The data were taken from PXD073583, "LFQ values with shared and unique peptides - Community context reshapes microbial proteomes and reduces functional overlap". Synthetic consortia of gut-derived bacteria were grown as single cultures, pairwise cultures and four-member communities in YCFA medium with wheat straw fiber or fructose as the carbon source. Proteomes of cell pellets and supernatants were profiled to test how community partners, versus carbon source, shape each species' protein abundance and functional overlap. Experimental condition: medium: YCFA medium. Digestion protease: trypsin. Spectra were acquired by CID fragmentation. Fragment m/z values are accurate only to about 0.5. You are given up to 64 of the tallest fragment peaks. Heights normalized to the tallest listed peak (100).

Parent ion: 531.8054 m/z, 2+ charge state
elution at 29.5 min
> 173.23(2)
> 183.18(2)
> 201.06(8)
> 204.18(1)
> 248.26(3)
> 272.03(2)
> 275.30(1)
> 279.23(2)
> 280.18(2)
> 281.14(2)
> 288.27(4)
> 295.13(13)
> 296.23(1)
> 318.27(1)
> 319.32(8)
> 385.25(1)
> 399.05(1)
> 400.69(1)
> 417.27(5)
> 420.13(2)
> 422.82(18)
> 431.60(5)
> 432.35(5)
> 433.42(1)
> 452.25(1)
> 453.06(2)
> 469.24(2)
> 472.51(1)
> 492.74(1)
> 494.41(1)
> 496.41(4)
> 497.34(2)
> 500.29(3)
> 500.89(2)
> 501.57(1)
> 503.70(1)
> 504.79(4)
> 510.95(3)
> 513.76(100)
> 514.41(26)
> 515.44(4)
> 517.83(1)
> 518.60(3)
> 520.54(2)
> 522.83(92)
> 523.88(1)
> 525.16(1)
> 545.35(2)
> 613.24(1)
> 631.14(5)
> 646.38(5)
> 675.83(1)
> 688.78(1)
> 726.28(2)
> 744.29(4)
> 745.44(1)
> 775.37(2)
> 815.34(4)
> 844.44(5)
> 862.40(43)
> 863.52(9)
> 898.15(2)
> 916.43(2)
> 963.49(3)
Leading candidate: VTSETIIATK, 99%
Formula: C46H83N11O17 | Precursor mass error: -0.6 ppm | Share of listed intensity explained: 52% | Taxon: Butyrivibrio fibrisolvens | Measured neutral mass: 1061.596 Da
Fragment annotation:
ion	m/z
prec-H2O(2+)	522.83
y8	862.40
y8-H2O(2+)	422.82
y8 iso1	863.52
b2	201.06
y3	319.32
y4	432.35
b4	417.27
b6	631.14
y8-H2O	844.44
y6	646.38
b8	815.34
b7	744.29
b3	288.27
y9	963.49
b5-H2O	500.29
y2	248.26
y5	545.35
b9	916.43
a2	173.23
b7 iso1	745.44
y4 iso1	433.42